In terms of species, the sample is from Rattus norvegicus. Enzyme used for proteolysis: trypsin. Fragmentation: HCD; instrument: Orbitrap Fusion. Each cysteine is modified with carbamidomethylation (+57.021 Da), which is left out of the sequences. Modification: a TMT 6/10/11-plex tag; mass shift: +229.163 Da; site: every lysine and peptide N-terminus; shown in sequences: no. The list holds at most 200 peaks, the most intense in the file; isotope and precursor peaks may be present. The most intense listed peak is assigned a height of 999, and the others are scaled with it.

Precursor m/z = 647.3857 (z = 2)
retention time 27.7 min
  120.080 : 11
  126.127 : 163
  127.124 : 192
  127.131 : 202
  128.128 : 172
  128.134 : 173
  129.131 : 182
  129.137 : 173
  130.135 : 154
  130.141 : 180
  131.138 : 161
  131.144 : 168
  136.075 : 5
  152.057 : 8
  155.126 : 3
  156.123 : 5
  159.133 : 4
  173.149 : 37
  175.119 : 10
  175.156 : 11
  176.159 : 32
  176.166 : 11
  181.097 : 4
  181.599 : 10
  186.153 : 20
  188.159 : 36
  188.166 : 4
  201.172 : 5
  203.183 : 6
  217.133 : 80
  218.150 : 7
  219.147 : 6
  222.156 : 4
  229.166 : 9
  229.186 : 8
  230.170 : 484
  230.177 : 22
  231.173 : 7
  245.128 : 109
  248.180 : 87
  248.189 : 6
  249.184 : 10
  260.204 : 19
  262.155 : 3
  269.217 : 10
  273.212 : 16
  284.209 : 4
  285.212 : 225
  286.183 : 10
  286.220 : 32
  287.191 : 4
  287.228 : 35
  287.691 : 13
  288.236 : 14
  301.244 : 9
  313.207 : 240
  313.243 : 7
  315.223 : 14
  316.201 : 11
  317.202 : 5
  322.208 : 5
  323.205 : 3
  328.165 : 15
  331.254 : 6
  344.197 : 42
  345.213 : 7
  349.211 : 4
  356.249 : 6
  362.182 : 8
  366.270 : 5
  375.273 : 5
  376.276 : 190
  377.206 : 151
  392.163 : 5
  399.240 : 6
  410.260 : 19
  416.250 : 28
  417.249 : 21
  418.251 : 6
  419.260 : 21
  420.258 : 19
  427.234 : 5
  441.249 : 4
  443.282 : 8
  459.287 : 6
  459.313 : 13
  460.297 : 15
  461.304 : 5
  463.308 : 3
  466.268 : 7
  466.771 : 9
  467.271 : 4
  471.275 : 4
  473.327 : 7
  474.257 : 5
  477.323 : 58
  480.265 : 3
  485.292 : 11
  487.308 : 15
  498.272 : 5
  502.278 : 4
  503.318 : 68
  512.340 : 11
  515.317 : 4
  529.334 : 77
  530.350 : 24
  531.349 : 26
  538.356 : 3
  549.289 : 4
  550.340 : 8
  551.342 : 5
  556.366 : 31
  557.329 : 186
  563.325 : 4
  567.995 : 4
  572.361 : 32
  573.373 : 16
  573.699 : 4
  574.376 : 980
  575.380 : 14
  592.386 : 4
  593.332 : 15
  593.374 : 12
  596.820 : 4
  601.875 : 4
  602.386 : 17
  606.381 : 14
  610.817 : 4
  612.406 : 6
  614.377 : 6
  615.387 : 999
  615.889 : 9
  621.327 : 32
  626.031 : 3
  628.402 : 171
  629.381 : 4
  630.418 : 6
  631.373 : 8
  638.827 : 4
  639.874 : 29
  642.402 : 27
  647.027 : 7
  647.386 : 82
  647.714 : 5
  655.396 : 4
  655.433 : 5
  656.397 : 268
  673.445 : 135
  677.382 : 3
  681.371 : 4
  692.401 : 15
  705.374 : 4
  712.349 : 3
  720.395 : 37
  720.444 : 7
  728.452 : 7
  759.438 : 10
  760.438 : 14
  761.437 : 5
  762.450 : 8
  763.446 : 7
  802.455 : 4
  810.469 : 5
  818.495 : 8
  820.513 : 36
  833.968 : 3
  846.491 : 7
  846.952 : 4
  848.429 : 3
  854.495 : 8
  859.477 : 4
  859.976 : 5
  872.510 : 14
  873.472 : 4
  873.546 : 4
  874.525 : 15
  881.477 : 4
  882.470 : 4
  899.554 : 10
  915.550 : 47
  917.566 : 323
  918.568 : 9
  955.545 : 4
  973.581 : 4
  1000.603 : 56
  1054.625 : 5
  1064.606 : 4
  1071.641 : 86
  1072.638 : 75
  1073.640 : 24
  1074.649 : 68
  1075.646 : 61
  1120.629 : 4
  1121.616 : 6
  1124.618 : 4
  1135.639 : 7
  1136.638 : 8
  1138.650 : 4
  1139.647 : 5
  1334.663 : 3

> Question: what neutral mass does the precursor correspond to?
1292.757 Da, i.e. (m/z − 1.00728) × 2.

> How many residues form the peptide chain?
7 residues.

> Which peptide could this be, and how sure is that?
M[Oxidation]PFVPTK - 99%

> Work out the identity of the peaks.
120.080 -> immonium F, 126.127 -> tag reporter, 127.124 -> tag reporter, 127.131 -> tag reporter, 128.128 -> tag reporter, 128.134 -> tag reporter, 129.131 -> tag reporter, 129.137 -> tag reporter, 130.135 -> tag reporter, 130.141 -> tag reporter, 131.138 -> tag reporter, 131.144 -> tag reporter, 230.170 -> intact tag, 231.173 -> intact tag isotope, 344.197 -> internal PFV, 349.211 -> a1+, 376.276 -> y1+, 377.206 -> b1+, 410.260 -> b2-CH4SO+, 441.249 -> internal PFVP, 459.287 -> y6++, 459.313 -> y2-H2O+, 460.297 -> y2-NH3+, 461.304 -> y2-NH3+ isotope, 474.257 -> b2+, 477.323 -> y2+, 556.366 -> y3-H2O+, 557.329 -> b3-CH4SO+, 574.376 -> y3+, 575.380 -> y3+ isotope, 593.332 -> a3+, 615.387 -> prec-CH4SO++, 615.889 -> prec-CH4SO++ isotope, 621.327 -> b3+, 647.386 -> prec++, 655.433 -> y4-H2O+, 656.397 -> b4-CH4SO+, 673.445 -> y4+, 692.401 -> a4+, 720.395 -> b4+, 820.513 -> y5+, 854.495 -> b6-CH4SO+, 899.554 -> y6-H2O+, 917.566 -> y6+, 918.568 -> y6+ isotope

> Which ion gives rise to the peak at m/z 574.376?
mz=574.376; ion=y3+; description=the last 3 residues (PTK), charge 1+

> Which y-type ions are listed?
y1, y2, y3, y4, y5 and y6.

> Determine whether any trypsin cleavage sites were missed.
No, none.

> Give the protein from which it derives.
Aminomethyltransferase (Amt, Q5XI85), residues 392 to 398.